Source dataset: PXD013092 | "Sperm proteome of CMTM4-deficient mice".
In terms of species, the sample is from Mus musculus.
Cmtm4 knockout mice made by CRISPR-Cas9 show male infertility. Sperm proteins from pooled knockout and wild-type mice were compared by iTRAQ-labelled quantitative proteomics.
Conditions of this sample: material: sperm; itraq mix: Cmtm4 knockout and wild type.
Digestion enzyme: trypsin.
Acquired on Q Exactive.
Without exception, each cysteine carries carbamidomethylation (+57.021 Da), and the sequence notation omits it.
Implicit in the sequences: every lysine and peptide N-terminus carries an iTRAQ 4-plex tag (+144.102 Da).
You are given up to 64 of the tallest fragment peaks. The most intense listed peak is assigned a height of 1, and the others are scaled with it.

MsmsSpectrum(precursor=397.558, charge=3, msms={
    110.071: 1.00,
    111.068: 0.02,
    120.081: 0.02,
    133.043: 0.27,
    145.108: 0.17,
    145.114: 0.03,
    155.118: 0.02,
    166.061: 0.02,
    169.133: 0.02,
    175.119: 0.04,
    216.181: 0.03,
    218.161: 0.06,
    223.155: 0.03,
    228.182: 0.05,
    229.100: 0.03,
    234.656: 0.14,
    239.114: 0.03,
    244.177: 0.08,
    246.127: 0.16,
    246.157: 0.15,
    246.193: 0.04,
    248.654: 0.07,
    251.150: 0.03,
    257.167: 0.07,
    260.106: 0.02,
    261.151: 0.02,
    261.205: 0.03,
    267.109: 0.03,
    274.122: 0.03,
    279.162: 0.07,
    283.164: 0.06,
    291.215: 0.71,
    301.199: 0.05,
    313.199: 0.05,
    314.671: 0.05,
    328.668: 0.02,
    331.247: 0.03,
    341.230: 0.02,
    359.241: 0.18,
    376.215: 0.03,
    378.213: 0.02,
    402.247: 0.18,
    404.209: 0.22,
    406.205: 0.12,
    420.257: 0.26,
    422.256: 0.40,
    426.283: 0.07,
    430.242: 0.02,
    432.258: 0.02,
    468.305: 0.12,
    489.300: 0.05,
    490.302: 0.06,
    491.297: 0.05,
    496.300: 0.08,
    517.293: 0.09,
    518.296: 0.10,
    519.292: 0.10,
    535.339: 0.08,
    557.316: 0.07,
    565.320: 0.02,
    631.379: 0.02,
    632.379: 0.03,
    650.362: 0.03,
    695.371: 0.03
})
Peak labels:
291.215 → y1 +K
422.256 → y2 +M
535.339 → y3 +L
695.371 → y4 +C
246.157 → b1 +T
359.241 → b2 +L
496.300 → b3 +H
248.654 → b3++
328.668 → b4++ +C
341.230 → b2-H2O
218.161 → a1
331.247 → a2
468.305 → a3
223.155 → LH-CO internal
246.127 → CL-CO internal
251.150 → LH internal
274.122 → CL internal
110.071 → H immonium
133.043 → C(cam) immonium
145.108 → whole tag
Matches:
  TLHCLMK [99%]
PTMs: only the fixed ones | Formula: C46[13C]6H91N13[15N]2O12S2 | Calculated mass: 1189.6555 Da | Cleavages seen: 6 of 6 | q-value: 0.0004 | Observed mass: 1189.652 Da